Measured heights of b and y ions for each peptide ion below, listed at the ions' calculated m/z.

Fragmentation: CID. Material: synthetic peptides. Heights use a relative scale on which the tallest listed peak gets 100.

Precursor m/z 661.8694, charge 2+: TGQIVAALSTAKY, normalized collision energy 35
287.135 17 b3
310.176 17 y2
341.692 6 y6++
377.211 3 y7++
381.213 6 y3
400.219 22 b4
482.261 39 y4
499.287 42 b5
569.293 56 y5
570.325 42 b6
571.332 61 b12++
582.835 39 y11++
641.362 33 b7
682.377 25 y6
753.414 36 y7
754.446 100 b8
824.451 75 y8
841.478 28 b9
923.520 61 y9
942.525 3 b10
1013.563 25 b11
1036.604 25 y10
1141.658 28 b12

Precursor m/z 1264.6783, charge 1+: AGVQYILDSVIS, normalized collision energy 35
519.256 2 b5
632.340 6 b6
633.345 8 y6
745.424 9 b7
860.451 21 b8
947.483 16 b9
1046.552 65 b10
1159.636 100 b11

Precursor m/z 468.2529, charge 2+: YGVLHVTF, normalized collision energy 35
166.086 98 y1
221.092 30 b2
252.134 4 y4++
267.134 23 y2
308.676 2 y5++
320.160 19 b3
335.190 5 b6++
358.211 4 y6++
366.202 10 y3
385.713 60 b7++
433.245 17 b4
503.261 26 y4
570.303 23 b5
616.345 33 y5
669.372 33 b6
715.414 28 y6
770.420 100 b7
772.435 27 y7